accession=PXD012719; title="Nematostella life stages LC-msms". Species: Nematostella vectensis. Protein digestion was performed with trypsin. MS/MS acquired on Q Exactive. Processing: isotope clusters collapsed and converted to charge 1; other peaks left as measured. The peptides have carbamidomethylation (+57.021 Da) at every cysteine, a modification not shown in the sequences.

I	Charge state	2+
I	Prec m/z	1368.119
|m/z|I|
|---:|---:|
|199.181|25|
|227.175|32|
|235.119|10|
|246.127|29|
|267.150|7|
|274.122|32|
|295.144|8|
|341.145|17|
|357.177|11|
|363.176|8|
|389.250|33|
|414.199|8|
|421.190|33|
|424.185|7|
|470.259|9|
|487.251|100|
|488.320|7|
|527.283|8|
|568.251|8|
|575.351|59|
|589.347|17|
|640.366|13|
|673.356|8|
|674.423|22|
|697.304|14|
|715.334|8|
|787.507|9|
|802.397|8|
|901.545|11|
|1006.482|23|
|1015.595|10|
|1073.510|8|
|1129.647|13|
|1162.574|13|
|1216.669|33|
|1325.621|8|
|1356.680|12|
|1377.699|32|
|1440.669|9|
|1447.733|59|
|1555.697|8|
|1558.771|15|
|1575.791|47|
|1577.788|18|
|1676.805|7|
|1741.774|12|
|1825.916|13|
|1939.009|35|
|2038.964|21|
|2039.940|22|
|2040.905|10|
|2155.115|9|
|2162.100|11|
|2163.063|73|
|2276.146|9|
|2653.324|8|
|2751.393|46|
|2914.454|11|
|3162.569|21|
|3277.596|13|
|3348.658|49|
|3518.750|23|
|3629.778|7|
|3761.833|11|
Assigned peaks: {"y5": 487.251, "b3": 421.190, "b2": 274.122, "a2": 246.127, "y10": 1006.482, "y19": 2038.964, "int(PGGE)": 341.145, "b5": 697.304, "y12": 1162.574, "y16": 1741.774, "y14": 1440.669, "y15": 1555.697, "y8": 802.397, "y13": 1325.621, "y7": 673.356, "b4": 568.251, "int(FFE)": 424.185}
Likeliest peptide: CIFFEPVTWDDYGVGFESVPGGEK
ID confidence: firm
Other possibilities: none
Elemental formula: C127H175N27O39S
Calculated monoisotopic mass: 2734.2261 Da
Explained intensity: 27%
Backbone bonds with an ion: 13 of 23
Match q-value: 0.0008
Protein match: Endoglycoceramidase (NEMVEDRAFT_v1g140417, A7T0I2)
Residues the ladder does not order: C1-I2, P6-T8, G13-V14, G15-F16, S18-V19, P20-K24